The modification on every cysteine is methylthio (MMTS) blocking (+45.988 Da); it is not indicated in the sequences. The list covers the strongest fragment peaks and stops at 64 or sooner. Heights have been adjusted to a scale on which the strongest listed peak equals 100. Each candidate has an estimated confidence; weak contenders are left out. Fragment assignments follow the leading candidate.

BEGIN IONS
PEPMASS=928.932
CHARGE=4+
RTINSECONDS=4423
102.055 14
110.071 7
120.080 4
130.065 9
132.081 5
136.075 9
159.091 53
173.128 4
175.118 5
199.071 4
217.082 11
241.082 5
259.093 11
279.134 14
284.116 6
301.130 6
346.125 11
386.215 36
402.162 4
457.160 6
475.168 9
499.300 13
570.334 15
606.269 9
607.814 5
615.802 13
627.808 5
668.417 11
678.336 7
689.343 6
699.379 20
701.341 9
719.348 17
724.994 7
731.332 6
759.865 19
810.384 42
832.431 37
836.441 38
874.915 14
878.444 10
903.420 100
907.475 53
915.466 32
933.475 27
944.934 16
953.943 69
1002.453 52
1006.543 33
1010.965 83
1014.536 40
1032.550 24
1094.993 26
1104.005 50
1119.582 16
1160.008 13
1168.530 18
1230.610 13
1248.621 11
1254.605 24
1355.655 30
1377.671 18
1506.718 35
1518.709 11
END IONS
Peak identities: [(175.118, "y_1"), (386.215, "y_3"), (499.300, "y_4"), (570.334, "y_5"), (699.379, "y_6"), (836.441, "y_7"), (907.475, "y_8"), (1006.543, "y_9"), (1254.605, "y_11"), (627.808, "y_11++"), (1355.655, "y_12"), (678.336, "y_12++"), (1518.709, "y_13"), (759.865, "y_13++"), (810.384, "y_14++"), (874.915, "y_15++"), (903.420, "y_16++"), (953.943, "y_17++"), (1010.965, "y_18++"), (1104.005, "y_19++"), (1168.530, "y_20++"), (606.269, "b_5"), (719.348, "b_6"), (832.431, "b_7"), (933.475, "b_8"), (1032.550, "b_9"), (1119.582, "b_10"), (1248.621, "b_11"), (1377.671, "b_12"), (689.343, "b_12++"), (1506.718, "b_13"), (944.934, "y_17-H2O++"), (1002.453, "y_18-NH3++"), (1094.993, "y_19-H2O++"), (1160.008, "y_20-NH3++"), (701.341, "b_6-H2O"), (915.466, "b_8-H2O"), (1014.536, "b_9-H2O"), (1230.610, "b_11-H2O"), (615.802, "b_11-H2O++"), (199.071, "SE-H2O internal"), (217.082, "SE internal"), (241.082, "EE-H2O internal"), (259.093, "EE internal"), (301.130, "WN internal"), (346.125, "SEE internal"), (402.162, "NTGE internal"), (475.168, "SEEE internal"), (102.055, "E immonium"), (110.071, "H immonium"), (120.080, "F immonium"), (136.075, "Y immonium"), (159.091, "W immonium")]
Sequences that fit:
1) YFAHSILTVSEEEWNTGETYTCVVAHEALPNR, 99%
Monoisotopic mass: 3711.6974 Da; Intensity explained: 94%; Bonds covered: 25 of 31; Protein match: Immunoglobulin heavy constant mu (IGHM, P01871); Protein positions: 392-423; Neutral mass: 3711.699 Da

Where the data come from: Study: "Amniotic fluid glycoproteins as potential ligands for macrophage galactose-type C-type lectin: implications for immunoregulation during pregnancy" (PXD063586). Taxon: Homo sapiens. Sample details: material: amniotic fluid. The peptides result from digestion with trypsin. The measurements were made on Orbitrap Exploris 480.